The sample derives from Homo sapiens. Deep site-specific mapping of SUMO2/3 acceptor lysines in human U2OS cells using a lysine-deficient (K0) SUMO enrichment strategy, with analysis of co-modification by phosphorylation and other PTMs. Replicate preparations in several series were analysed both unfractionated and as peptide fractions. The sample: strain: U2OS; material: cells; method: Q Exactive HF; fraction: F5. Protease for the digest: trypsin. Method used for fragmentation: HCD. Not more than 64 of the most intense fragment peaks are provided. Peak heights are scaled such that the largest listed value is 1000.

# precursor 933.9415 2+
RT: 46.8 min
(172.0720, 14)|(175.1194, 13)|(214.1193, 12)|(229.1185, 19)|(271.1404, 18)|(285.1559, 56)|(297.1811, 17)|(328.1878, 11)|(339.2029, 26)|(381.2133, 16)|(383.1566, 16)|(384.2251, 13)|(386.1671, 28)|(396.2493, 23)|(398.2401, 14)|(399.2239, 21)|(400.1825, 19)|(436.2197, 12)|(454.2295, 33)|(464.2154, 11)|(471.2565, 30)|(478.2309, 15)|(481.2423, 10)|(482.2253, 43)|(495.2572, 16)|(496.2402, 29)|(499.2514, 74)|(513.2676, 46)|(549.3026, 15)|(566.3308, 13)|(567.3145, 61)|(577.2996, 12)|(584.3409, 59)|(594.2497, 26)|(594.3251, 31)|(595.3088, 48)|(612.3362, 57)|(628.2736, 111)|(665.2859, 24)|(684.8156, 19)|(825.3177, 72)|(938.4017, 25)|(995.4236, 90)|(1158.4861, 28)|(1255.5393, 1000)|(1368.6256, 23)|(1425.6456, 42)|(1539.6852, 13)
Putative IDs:
#1 LDVNGLPYGLC[+57.0215]AGC[+57.0215]MAR: 99%
Modified residues: carbamidomethylation on C11 and carbamidomethylation on C14
Calculated monoisotopic mass: 1865.8586 Da
Cleavages seen: 12 of 16
From protein: Zinc finger protein 423 (ZNF423, Q2M1K9)
Organism: Homo sapiens
Peak assignments: 172.0720 is int. NG; 175.1194 is y1; 214.1193 is int. VN; 229.1185 is b2; 271.1404 is int. VNG; 285.1559 is int. NGL; 328.1878 is b3; 384.2251 is int. VNGL; 386.1671 is int. DVNG; 471.2565 is a5; 481.2423 is b5-H2O; 482.2253 is b5-NH3; 499.2514 is b5; 584.3409 is a6; 594.2497 is y5; 594.3251 is b6-H2O; 595.3088 is b6-NH3; 612.3362 is b6; 628.2736 is y11++; 665.2859 is y6; 684.8156 is y12++; 825.3177 is y7; 938.4017 is y8; 995.4236 is y9; 1158.4861 is y10; 1255.5393 is y11; 1368.6256 is y12; 1425.6456 is y13; 1539.6852 is y14